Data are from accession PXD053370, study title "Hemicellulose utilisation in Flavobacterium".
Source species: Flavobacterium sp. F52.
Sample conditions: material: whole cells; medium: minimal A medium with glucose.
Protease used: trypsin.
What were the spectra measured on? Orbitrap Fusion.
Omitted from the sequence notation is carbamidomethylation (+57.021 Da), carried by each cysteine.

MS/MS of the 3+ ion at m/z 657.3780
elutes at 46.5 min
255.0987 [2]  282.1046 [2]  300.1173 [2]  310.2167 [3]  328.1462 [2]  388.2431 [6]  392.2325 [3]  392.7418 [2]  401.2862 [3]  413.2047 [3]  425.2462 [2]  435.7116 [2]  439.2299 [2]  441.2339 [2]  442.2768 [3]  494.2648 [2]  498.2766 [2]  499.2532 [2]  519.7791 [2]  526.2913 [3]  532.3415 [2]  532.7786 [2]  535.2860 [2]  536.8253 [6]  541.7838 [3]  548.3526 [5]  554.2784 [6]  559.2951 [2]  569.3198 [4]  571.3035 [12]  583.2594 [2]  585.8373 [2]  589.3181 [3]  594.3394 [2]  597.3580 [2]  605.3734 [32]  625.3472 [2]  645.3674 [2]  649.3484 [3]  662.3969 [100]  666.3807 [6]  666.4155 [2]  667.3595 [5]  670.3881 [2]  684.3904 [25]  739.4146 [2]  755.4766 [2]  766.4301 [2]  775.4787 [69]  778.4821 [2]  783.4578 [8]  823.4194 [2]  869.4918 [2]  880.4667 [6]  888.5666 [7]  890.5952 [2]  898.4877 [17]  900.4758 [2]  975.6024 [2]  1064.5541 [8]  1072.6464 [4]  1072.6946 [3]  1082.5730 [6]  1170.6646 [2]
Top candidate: ITIENIVDPSIIGGFILR (99%)
Mods: none
Elemental formula: C91H152N22O26
Monoisotopic mass: 1969.1248 Da
Matched intensity: 80%
Backbone bonds with an ion: 11 of 17
Precursor neutral mass: 1969.112 Da
Annotated peaks: 282.10: internal DPS-H2O, 300.12: internal DPS, 388.24: y7++, 401.29: y3, 536.83: y10++, 548.35: y4, 554.28: b5-NH3, 571.30: b5, 594.34: y11++, 605.37: y5, 645.37: y6-NH3, 662.40: y6, 666.38: b6-H2O, 667.36: b6-NH3, 684.39: b6, 766.43: b7-NH3, 775.48: y7, 783.46: b7, 869.49: y16-H2O++, 880.47: b8-H2O, 888.57: y8, 898.49: b8, 975.60: y9, 1064.55: b10-H2O, 1072.65: y10, 1082.57: b10